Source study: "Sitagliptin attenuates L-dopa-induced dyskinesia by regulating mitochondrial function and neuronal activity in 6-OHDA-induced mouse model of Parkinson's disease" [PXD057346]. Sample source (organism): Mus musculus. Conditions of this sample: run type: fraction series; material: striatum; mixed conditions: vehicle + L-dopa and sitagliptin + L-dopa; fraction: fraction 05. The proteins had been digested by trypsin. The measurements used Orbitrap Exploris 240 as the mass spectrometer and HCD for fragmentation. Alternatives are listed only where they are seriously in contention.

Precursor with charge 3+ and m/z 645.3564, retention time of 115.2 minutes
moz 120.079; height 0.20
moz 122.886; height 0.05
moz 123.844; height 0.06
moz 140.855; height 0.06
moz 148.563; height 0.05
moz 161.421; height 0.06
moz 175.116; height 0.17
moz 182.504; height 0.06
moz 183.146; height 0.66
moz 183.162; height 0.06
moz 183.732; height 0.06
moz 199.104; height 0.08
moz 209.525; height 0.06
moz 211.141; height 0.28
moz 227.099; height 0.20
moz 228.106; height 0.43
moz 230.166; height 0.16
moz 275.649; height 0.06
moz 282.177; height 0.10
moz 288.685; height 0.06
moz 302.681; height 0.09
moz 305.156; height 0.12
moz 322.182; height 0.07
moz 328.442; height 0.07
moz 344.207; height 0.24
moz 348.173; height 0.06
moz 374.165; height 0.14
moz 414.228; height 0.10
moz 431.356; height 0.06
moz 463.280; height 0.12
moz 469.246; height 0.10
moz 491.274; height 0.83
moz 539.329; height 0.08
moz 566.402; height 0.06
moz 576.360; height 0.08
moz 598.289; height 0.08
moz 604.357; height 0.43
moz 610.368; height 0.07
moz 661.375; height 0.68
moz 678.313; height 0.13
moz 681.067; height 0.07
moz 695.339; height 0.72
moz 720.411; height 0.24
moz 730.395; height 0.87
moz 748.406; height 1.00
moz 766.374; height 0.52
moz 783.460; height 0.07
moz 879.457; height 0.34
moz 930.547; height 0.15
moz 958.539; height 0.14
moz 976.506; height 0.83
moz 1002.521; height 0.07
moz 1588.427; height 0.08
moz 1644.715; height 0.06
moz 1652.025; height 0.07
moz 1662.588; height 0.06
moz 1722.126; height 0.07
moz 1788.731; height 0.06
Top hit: (+229.16)-NFLGSPLPLAPEFFR (confident, 99%)
Chemical formula: C91[13C]4H141N20[15N]O22
Calculated mass: 1933.0665 Da
Precursor error: -9.9 ppm
Cleavages seen: 13 of 14
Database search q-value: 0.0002
Protein match: BMP/retinoic acid-inducible neural-specific protein 3 (Brinp3, Q499E0)
Position in protein: 95-109
Observed mass: 1933.047 Da
Order not fixed by the main ion series: P6-L7
Peaks accounted for: 120.079 is F immonium, 175.116 is y1, 183.146 is PL-CO internal, 199.104 is PE-CO internal, 211.141 is PL internal, 227.099 is PE internal, 230.166 is whole tag, 282.177 is PLA internal, 305.156 is y2-NH3, 322.182 is y2, 344.207 is b1, 348.173 is y5^2, 374.165 is PEF internal, 463.280 is a2, 469.246 is y3, 491.274 is b2, 576.360 is a3, 598.289 is y4, 604.357 is b3, 661.375 is b4, 678.313 is y5-NH3, 695.339 is y5, 720.411 is a5, 730.395 is b5-H2O, 748.406 is b5, 766.374 is y6, 879.457 is y7, 930.547 is a7, 958.539 is b7, 976.506 is y8